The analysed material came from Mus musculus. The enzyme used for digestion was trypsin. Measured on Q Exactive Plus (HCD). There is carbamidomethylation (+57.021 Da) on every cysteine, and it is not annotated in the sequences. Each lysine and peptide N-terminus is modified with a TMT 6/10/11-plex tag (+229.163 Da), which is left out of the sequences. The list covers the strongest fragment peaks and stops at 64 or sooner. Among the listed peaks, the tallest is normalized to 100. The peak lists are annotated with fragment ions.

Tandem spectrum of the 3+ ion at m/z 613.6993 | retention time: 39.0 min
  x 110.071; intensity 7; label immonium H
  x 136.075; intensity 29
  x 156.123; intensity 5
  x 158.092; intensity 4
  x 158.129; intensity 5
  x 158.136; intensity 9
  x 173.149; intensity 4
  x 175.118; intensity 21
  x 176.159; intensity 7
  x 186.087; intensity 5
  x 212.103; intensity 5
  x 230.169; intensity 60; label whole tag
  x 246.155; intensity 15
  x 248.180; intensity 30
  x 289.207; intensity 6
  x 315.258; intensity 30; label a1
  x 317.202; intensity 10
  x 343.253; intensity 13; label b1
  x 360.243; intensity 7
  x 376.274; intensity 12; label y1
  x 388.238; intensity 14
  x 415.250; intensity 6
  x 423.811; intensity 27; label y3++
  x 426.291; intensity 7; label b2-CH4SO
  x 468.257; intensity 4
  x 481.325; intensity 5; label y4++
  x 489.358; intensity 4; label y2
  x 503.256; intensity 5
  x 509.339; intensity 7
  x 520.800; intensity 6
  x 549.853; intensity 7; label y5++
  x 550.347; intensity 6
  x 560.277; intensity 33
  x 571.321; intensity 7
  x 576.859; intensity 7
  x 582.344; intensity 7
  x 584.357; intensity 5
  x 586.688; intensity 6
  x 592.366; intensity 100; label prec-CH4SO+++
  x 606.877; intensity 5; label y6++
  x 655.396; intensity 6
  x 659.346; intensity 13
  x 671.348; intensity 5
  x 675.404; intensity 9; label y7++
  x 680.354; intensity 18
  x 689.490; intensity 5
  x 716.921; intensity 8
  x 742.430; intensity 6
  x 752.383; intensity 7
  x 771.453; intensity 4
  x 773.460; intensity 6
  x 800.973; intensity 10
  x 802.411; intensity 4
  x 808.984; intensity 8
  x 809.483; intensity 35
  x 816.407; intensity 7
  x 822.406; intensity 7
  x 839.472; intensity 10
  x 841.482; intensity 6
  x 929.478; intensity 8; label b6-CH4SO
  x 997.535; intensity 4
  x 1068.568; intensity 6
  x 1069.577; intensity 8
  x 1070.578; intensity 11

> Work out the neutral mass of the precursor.
1838.076 Da, which is the difference m/z − 1.00728 multiplied by 3.

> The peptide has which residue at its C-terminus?
Lysine, K.

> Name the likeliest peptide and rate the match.
IM[+15.9949]HNHDKLK
Estimated confidence: 99%

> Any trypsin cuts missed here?
Missed cleavages: 1; C-terminal to K7.